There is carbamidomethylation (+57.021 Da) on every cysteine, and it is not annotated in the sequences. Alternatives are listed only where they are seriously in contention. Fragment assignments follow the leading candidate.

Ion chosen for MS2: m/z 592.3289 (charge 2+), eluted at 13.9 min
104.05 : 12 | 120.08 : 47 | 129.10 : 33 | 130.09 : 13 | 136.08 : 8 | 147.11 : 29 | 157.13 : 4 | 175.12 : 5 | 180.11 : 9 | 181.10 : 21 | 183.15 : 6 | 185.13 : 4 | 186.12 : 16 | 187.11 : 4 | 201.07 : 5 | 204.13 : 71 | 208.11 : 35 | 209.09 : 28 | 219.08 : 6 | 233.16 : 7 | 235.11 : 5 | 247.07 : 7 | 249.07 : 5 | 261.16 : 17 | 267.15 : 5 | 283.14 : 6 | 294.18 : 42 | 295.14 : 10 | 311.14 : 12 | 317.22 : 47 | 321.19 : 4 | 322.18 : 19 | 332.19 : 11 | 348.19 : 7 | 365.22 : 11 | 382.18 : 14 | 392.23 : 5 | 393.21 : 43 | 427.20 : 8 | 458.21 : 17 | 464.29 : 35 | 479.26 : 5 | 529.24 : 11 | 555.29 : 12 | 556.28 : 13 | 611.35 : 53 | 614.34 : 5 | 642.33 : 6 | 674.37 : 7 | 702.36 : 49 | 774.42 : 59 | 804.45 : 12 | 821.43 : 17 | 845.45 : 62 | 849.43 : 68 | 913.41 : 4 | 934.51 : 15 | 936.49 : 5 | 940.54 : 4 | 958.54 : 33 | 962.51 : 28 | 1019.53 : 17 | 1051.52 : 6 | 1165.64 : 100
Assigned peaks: 147.11: y1; 204.13: y2; 317.22: y3; 464.29: y4; 611.35: y5; 774.42: y6; 845.45: y7; 958.54: y8; 129.10: y1-H2O; 130.09: y1-NH3; 186.12: y2-H2O; 187.11: y2-NH3; 208.11: b2-H2O; 209.09: b2-NH3; 321.19: b3-H2O; 322.18: b3-NH3; 392.23: b4-H2O; 393.21: b4-NH3; 555.29: b5-H2O; 556.28: b5-NH3; 702.36: b6-H2O; 849.43: b7-H2O; 962.51: b8-H2O; 1019.53: b9-H2O; 157.13: int IA-CO; 185.13: int IA; 235.11: int AY; 267.15: int FF-CO; 283.14: int YF-CO; 295.14: int FF; 311.14: int YF; 348.19: int IAY; 382.18: int AYF; 458.21: int YFF; 529.24: int AYFF; 120.08: imm(F); 136.08: imm(Y)
Best match: QPIAYFFLGK (99%)
Molecular formula: C60H86N12O13
Error: -0.4 ppm
Share of listed intensity explained: 72%
Stretches of unproven order: Q1-P2

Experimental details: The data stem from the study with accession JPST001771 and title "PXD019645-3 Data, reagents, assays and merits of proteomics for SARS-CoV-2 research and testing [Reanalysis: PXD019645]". Sample conditions: material: cells. Protease: trypsin. Spectra were acquired on Orbitrap Fusion Lumos.